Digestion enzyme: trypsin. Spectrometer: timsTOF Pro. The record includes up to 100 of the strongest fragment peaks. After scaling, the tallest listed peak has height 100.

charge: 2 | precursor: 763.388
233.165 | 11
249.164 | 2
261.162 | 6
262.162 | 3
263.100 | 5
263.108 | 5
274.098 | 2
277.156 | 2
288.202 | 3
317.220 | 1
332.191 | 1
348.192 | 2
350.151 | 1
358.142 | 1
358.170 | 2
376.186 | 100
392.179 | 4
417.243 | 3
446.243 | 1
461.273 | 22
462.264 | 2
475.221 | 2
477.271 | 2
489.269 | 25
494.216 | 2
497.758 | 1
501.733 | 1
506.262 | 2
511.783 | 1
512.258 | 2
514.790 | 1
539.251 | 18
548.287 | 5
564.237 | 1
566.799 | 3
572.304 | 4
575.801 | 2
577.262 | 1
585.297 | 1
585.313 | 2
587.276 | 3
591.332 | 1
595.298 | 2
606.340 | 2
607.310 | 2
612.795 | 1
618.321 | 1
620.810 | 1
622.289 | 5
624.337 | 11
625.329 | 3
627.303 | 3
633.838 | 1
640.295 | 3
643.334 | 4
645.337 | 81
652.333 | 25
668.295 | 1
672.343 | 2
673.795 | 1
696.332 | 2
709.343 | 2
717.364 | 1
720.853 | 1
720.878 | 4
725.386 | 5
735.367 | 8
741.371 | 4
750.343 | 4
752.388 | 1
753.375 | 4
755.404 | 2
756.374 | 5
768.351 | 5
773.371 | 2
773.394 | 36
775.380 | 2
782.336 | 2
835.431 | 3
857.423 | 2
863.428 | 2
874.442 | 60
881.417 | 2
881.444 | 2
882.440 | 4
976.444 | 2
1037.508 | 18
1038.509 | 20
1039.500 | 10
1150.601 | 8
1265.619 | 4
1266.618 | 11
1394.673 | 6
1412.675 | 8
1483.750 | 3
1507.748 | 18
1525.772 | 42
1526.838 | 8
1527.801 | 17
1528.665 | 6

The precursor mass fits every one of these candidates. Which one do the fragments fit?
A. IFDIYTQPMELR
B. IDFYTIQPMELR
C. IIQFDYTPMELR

IFDIYTQPMELR, choice A.

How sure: 0.99
Fragment annotation:
376.19	b3
645.34	y5
874.44	y7
1525.77	precursor
773.39	y6
652.33	b5
489.27	b4
461.27	a4
1038.51	y8 M+1
1037.51	y8
539.25	int FDIY
233.17	a2
624.34	a5
1412.68	y11
735.37	b6-H2O
1150.60	y9
1394.67	y11-H2O
261.16	b2
548.29	y4
263.10	int FD
725.39	a6
756.37	y6-NH3
1265.62	y10
392.18	int DIY
753.38	b6
417.24	y3
288.20	y2
566.80	y9-H2O 2+
358.17	b3-H2O
863.43	b7-H2O
506.26	int IYTQ
881.44	b7
575.80	y9 2+
277.16	int IY
348.19	a3
857.42	y7-NH3
358.14	int PME